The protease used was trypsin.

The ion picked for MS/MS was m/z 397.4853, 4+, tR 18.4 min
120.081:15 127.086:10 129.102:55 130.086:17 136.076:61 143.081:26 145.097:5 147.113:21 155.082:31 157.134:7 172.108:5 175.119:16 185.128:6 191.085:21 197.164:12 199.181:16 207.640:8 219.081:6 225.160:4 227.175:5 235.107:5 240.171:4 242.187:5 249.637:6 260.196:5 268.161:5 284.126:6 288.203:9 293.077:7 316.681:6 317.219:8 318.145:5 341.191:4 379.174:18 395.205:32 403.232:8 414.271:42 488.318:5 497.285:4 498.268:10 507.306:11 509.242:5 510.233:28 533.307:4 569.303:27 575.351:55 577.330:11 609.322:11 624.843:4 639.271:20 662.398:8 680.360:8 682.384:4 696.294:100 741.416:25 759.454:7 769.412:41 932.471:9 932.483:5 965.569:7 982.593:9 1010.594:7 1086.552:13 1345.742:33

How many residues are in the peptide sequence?
Number of residues: 14.

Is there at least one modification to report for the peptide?
None to report.

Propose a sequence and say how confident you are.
{"KLPSRPPPHYPGIK": "99%"}

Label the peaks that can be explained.
ion	m/z
y1-H2O	129.102
y1-NH3	130.086
Imm-Y	136.076
y1	147.113
y4 2+	207.640
b2-NH3	225.160
b2	242.187
y2	260.196
y3	317.219
int YPG	318.145
int PSR	341.191
y4	414.271
b9-NH3 2+	497.285
y5	577.330
y11 2+	624.843
b6-NH3	662.398
b7-NH3	759.454
a9	982.593
b9	1010.594
y12	1345.742

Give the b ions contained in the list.
b2 and b9.

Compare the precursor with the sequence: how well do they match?
The calculated value is m/z 397.4846, and the resulting error is +1.8 ppm.

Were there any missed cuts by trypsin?
1 skipped, after K1.

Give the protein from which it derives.
Dysferlin (DYSF, O75923), residues 188 to 201.